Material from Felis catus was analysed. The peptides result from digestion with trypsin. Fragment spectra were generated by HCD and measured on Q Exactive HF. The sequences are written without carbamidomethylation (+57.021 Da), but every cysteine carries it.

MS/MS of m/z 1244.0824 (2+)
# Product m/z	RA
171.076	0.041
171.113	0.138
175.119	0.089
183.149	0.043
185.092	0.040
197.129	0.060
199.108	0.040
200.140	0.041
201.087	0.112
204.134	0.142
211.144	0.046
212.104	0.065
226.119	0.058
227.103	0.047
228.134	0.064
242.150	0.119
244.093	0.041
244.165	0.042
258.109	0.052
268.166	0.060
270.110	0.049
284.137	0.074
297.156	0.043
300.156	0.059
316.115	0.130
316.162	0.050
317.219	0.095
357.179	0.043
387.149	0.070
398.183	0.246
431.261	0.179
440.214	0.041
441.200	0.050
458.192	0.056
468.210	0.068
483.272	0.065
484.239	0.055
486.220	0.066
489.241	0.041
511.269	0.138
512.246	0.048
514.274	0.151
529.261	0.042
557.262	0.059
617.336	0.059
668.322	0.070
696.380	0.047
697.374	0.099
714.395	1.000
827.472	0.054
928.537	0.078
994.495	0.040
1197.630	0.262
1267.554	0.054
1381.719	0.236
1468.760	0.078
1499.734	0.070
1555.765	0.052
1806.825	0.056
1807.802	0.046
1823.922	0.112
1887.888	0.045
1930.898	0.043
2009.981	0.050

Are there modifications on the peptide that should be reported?
No, none.

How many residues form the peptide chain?
Residue count: 26.

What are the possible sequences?
AVAEDASGGSSSSPSPGDTLPWNLGK, probability 99%

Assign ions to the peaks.
171.113 [b2], 183.149 [int LP-CO], 185.092 [int SP], 200.140 [int NL-CO], 201.087 [int AE], 204.134 [y2], 211.144 [int LP], 228.134 [int NL], 242.150 [b3], 270.110 [int PGD], 300.156 [int VAE], 316.115 [int AED], 317.219 [y3], 387.149 [int AEDA], 398.183 [int PWN], 431.261 [y4], 468.210 [b5-H2O], 484.239 [int PGDTL], 486.220 [b5], 511.269 [int LPWN], 529.261 [a6], 557.262 [b6], 617.336 [y5], 697.374 [y6-NH3], 714.395 [y6], 827.472 [y7], 928.537 [y8], 1197.630 [y11], 1381.719 [y13], 1468.760 [y14], 1555.765 [y15], 1930.898 [y20]